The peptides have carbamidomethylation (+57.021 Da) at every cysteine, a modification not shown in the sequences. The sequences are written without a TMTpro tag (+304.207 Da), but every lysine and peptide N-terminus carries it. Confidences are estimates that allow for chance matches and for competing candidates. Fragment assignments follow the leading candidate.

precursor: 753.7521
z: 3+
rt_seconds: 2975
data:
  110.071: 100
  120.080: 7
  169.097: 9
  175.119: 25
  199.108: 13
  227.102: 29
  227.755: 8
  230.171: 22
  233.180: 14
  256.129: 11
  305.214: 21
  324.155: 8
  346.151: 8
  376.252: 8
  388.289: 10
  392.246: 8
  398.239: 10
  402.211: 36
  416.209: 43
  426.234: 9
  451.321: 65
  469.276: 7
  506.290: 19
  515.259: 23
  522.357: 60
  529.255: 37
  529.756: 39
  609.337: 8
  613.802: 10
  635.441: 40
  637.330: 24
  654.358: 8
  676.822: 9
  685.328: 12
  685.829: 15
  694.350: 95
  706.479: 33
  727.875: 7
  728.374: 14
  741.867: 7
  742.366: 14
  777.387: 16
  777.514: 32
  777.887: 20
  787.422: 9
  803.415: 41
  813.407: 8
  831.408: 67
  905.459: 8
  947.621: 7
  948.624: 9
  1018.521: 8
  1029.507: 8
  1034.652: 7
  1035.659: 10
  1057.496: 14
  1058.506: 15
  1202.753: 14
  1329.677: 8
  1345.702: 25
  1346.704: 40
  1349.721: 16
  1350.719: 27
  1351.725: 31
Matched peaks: 451.32 y1, 522.36 y2, 635.44 y3, 706.48 y4, 777.51 y5, 947.62 y7, 1034.65 y8, 1202.75 y10, 392.25 b1, 506.29 b2, 637.33 b3, 694.35 b4, 831.41 b5, 416.21 b5(2+), 1057.50 b7, 529.26 b7(2+), 685.33 b11(2+), 741.87 b12(2+), 777.39 b13(2+), 813.41 b5-H2O, 609.34 a3, 803.42 a5, 1029.51 a7, 169.10 internal PA, 199.11 internal PE-CO, 227.10 internal PE, 256.13 internal PAS, 324.16 internal PEP, 426.23 internal PASGL, 110.07 Imm-H, 305.21 cleaved tag, 529.76 b7(2+) M+1, 685.83 b11(2+) M+1, 777.89 b13(2+) M+1, 1058.51 b7 M+1
Rank 1: SNMGHPEPASGLAALAK
Posterior probability: 99%
PTMs: only the fixed ones; Calculated mass: 2258.2338 Da; Share of listed intensity explained: 69%; Taxon: Homo sapiens; Residues whose order the peaks leave open: P6-E7, P8-A9

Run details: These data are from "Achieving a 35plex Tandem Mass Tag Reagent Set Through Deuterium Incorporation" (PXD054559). Sample origin: Homo sapiens. The protein sample was treated with trypsin for digestion. Fragmentation type: HCD.